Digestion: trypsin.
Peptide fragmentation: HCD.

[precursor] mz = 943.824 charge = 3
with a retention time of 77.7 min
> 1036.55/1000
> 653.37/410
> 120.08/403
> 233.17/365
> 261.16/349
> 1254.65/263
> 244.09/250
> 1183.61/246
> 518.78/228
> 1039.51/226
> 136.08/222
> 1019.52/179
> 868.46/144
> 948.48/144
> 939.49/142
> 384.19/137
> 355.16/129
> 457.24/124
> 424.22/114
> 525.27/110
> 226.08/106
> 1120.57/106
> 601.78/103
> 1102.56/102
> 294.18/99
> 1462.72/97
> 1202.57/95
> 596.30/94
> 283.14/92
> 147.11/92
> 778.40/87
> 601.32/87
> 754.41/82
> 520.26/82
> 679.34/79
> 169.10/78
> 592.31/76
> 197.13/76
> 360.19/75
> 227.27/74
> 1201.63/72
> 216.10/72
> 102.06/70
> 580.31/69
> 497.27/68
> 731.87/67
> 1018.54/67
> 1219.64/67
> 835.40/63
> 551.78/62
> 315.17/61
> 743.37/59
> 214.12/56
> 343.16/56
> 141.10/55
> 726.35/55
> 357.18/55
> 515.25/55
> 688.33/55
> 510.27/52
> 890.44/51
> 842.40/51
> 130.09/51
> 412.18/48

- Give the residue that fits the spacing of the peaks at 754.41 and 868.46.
  The residue mass of asparagine (N) is 114.04, which matches the gap of 114.05.

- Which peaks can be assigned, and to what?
  y1 +K	147.11
y2 +F	294.18
y3 +Y	457.24
y5 +PV	653.37
y6 +T	754.41
y7 +N	868.46
y8 +A	939.49
y9 +P	1036.55
y9²⁺	518.78
y10 +F	1183.61
y10²⁺	592.31
y11 +A	1254.65
b2 +FI	261.16
b3 +Y	424.22
b7	835.40
b8 +I	948.48
b9 +A	1019.52
b10 +T	1120.57
b11 +V	1219.64
b13 +NE	1462.72
y1-NH3	130.09
y9-H2O	1018.54
y9-NH3²⁺	510.27
b10-H2O	1102.56
b11-H2O	1201.63
a2	233.17
internal-PA-CO	141.10
internal-PA	169.10
internal-PV	197.13
internal-VN	214.12
internal-NT	216.10
internal-NE-H2O	226.08
internal-NE	244.09
internal-PAN	283.14
internal-TVN	315.17
internal-VNE	343.16
internal-PEQ	355.16
internal-NEI	357.18
internal-PVY	360.19
internal-PANT	384.19
internal-PEQG	412.18
internal-PEQGI	525.27
internal-PANTPV	580.31
internal-PEQGIA	596.30
imm E	102.06
imm F	120.08
imm Y	136.08

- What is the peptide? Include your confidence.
  FIYPEQGIATVNEIAFPANTPVYFK
Probability: 99%

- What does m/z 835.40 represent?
  m/z 835.40 is due to b7, that is, the first 7 residues (FIYPEQG), charge 1+.

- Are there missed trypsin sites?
  None present.

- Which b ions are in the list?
  b2, b3, b7, b8, b9, b10, b11 and b13.